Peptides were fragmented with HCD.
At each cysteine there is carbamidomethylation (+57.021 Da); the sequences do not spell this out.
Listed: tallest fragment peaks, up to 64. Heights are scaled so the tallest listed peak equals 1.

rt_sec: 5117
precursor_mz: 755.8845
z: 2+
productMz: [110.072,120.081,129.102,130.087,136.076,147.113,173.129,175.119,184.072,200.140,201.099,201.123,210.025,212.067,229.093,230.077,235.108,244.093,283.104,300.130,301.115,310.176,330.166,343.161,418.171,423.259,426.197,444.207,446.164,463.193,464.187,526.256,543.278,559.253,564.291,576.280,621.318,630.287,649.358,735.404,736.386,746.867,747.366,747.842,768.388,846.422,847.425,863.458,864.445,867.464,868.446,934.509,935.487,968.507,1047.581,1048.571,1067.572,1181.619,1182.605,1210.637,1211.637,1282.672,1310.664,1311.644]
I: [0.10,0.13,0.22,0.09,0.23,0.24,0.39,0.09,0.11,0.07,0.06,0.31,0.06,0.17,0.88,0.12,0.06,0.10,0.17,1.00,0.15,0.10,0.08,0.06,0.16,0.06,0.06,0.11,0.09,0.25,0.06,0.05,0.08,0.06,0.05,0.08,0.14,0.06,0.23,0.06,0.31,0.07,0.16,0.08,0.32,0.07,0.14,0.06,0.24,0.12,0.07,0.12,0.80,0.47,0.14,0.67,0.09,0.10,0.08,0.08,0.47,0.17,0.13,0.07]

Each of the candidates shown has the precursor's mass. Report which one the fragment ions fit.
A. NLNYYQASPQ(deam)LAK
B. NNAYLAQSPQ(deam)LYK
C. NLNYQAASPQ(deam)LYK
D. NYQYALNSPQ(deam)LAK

Choose B, NNAYLAQSPQ(deam)LYK. b and y ions with a match: 1 for A, 14 for B, 5 for C and 1 for D.

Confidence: 99%
Labelled peaks: 147.113 -> y_1 +K, 310.176 -> y_2 +Y, 423.259 -> y_3 +L, 649.358 -> y_5 +PQ(deam), 736.386 -> y_6 +S, 864.445 -> y_7 +Q, 935.487 -> y_8 +A, 1048.571 -> y_9 +L, 1211.637 -> y_10 +Y, 1282.672 -> y_11 +A, 229.093 -> b_2 +NN, 300.130 -> b_3 +A, 463.193 -> b_4 +Y, 576.280 -> b_5 +L, 129.102 -> y_1-H2O, 130.087 -> y_1-NH3, 846.422 -> y_7-H2O, 847.425 -> y_7-NH3, 212.067 -> b_2-NH3, 283.104 -> b_3-NH3, 446.164 -> b_4-NH3, 559.253 -> b_5-NH3, 630.287 -> b_6-NH3, 201.099 -> a_2, 746.867 -> p-H2O++, 747.366 -> p-NH3++, 235.108 -> int. AY, 136.076 -> imm. Y